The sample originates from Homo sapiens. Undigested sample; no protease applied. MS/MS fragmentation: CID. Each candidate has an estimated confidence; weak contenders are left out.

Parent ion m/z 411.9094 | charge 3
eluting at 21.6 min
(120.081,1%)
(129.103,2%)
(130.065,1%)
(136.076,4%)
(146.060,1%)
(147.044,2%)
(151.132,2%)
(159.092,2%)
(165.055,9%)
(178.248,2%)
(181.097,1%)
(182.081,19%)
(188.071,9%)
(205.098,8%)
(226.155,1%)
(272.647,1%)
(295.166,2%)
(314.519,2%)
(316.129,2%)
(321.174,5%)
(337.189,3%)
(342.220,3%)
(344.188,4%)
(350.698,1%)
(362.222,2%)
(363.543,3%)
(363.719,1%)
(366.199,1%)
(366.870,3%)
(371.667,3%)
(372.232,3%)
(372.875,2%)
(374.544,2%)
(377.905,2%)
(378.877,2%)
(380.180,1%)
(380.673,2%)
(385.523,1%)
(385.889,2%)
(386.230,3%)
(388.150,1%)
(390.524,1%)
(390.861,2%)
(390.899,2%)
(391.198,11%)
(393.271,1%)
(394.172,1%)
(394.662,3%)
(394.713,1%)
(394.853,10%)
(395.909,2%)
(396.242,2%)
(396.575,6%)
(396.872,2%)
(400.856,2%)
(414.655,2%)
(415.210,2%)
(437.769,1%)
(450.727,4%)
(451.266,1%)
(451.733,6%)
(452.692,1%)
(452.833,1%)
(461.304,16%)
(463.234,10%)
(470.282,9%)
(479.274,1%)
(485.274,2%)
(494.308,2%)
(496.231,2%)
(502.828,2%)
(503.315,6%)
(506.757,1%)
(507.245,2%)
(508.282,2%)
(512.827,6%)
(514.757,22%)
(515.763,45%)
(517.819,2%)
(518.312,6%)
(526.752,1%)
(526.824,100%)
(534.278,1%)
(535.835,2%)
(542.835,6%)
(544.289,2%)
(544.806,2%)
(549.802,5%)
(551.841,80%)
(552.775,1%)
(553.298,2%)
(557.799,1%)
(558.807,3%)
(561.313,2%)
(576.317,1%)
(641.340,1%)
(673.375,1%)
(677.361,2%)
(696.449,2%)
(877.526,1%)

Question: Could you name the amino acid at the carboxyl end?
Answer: The residue is tyrosine (Y).

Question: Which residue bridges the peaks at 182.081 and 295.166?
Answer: Subtraction gives 113.085, which matches the residue mass of leucine or isoleucine (L/I) (113.084).

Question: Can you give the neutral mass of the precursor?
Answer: First m/z − 1.00728, then × 3: 1232.706 Da.

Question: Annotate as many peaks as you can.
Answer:
182.08: y1 +Y
295.17: y2 +I
366.20: y3 +A
877.53: y7
503.32: y8^2+ +K
551.84: y9^2+ +P
470.28: b8^2+
526.82: b9^2+ +I
517.82: b9-18^2+
518.31: b9-17^2+
226.16: PK internal
136.08: imm. Y

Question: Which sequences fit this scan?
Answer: MPKKNRIAIY (confidence 99%)